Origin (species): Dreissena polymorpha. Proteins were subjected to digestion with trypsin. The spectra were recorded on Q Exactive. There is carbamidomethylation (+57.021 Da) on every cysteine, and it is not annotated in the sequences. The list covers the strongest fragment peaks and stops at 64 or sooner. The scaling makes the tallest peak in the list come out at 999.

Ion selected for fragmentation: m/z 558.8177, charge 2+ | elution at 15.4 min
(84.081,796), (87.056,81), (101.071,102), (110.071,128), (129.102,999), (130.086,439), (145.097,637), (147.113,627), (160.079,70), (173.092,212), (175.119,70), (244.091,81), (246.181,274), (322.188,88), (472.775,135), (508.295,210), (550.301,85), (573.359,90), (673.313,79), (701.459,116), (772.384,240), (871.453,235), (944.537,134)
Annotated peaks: 147.113: y1, 246.181: y2, 573.359: y5, 701.459: y6, 944.537: y8, 472.775: y8 2+, 508.295: y9 2+, 173.092: b2, 673.313: b6, 772.384: b7, 871.453: b8, 129.102: y1-H2O, 130.086: y1-NH3, 145.097: a2, 550.301: p-NH3 2+, 244.091: int NE, 84.081: Imm-K-NH3, 87.056: Imm-N
Possible identities: {"TANEKEVVVK": "near certain"}
Elemental formula: C48H85N13O17 | Theoretical neutral mass: 1115.6186 Da | Backbone bonds with an ion: 8 of 9 | Precursor neutral mass: 1115.621 Da